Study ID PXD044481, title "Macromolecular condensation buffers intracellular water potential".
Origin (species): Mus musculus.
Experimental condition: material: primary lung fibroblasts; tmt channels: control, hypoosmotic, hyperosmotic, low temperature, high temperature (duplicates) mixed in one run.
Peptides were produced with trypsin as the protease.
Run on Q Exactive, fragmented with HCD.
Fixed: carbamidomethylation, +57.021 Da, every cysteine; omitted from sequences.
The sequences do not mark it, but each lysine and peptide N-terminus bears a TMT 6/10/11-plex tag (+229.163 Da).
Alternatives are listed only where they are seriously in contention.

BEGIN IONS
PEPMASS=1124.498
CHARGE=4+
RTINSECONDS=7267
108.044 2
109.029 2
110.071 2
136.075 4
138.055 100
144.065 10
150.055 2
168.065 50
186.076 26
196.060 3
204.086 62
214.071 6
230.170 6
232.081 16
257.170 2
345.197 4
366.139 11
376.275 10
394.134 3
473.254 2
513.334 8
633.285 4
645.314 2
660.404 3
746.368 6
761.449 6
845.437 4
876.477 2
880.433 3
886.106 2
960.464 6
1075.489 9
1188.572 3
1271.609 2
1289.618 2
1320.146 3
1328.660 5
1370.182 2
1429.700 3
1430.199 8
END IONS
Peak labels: no ion series assigned
Candidate peptides: no reliable match